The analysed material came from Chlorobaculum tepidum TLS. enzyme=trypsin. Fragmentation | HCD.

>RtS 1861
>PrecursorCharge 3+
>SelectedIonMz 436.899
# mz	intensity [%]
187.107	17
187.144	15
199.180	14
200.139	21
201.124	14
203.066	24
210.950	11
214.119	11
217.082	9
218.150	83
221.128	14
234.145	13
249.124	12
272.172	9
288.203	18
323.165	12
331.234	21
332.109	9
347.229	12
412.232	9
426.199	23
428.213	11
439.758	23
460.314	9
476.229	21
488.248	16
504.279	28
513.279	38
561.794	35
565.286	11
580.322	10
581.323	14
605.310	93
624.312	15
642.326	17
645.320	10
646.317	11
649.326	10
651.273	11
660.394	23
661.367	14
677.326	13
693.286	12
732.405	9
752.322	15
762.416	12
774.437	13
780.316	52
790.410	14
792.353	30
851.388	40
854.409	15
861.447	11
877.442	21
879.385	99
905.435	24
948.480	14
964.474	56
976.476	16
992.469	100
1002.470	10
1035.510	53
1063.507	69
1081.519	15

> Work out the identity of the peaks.
218.15 is y2, 331.23 is y3, 439.76 is y7²⁺, 504.28 is y8²⁺, 561.79 is y9²⁺, 605.31 is y10²⁺, 187.11 is b2, 879.39 is b7, 200.14 is y2-H2O, 201.12 is y2-NH3, 851.39 is a7, 332.11 is internal SDE

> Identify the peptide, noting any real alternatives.
VSDEYREVLAK
Reliability: 0.99

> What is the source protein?
RNA polymerase sigma-54 factor (rpoN, Q8KD61), residues 305 to 315.